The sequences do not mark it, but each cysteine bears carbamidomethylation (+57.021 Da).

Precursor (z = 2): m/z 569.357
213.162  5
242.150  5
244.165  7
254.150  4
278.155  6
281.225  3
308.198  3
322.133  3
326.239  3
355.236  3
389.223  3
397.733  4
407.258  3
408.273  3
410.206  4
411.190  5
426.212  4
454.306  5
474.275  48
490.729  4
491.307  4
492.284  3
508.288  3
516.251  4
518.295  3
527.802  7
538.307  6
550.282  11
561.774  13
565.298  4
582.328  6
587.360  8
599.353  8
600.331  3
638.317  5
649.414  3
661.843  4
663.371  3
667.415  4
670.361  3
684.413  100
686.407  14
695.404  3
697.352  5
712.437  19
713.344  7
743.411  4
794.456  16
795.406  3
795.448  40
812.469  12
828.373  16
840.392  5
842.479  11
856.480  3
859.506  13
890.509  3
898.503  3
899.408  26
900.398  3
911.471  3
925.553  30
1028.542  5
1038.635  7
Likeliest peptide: VLIQPLPVMK
How sure: high, 99%
PTMs: none
Formula: C54H96N12O12S
Monoisotopic mass: 1136.6991 Da
Cleavages seen: 7 of 9
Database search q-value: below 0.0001
Precursor neutral mass: 1136.699 Da
Stretches of unproven order: P7-V8, M9-K10
Explained peaks: 213.162 b2, 242.150 int. IQ, 278.155 y2, 308.198 int. PLP, 326.239 b3, 355.236 int. LIQ, 454.306 b4, 474.275 y4, 538.307 int. PLPVM, 587.360 y5, 684.413 y6, 795.448 y7-NH3, 812.469 y7, 925.553 y8, 1038.635 y9

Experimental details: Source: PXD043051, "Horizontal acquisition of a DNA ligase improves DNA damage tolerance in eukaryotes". The origin of the sample is Adineta vaga. The sample: material: whole animal soluble protein extract. The proteins were cleaved with trypsin. The instrument used was timsTOF Pro.